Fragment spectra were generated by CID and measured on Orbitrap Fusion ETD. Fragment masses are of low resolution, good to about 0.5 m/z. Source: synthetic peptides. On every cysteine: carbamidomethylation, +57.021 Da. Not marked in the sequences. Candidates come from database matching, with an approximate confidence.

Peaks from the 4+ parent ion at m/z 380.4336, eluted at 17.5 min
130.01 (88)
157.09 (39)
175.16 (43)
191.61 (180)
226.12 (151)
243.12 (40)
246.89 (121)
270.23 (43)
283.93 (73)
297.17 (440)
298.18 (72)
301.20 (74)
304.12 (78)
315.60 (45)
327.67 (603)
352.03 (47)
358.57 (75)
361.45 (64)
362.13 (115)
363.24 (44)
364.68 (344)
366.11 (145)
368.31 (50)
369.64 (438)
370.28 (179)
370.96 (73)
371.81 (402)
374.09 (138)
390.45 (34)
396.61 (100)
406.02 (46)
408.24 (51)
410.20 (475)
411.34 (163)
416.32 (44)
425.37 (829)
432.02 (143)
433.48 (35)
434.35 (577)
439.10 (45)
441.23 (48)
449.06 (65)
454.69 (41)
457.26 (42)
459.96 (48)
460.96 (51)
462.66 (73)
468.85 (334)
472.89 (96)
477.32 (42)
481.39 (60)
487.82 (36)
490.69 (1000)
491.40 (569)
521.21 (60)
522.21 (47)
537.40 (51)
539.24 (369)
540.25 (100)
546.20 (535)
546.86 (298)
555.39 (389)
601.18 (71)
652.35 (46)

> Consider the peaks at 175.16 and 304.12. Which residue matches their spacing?
The observed gap, 128.96, agrees with the residue mass of glutamate (E), 129.04.

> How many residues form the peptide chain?
A total of 12 residues.

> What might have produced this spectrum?
PQALELEHCHER
Certainty: almost certain

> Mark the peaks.
175.16 -> y_1 | 226.12 -> b_2 | 297.17 -> b_3 | 304.12 -> y_2 | 327.67 -> y_7^3 | 369.64 -> y_5^2 | 410.20 -> b_4 | 411.34 -> b_4+i | 432.02 -> y_10^3 | 434.35 -> y_6^2 | 441.23 -> y_3 | 490.69 -> y_7^2 | 539.24 -> b_5 | 540.25 -> b_5+i | 555.39 -> y_8^2 | 601.18 -> y_4 | 652.35 -> b_6

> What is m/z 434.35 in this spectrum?
The m/z 434.35 peak is y_6^2, meaning the last 6 residues (EHCHER), charge 2+.

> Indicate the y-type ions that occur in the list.
y1, y2, y3, y4, y5, y6, y7, y8 and y10.

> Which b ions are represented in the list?
b2, b3, b4, b5 and b6.

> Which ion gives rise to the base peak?
For m/z 490.69, the assignment is y_7^2: the last 7 residues (LEHCHER), charge 2+.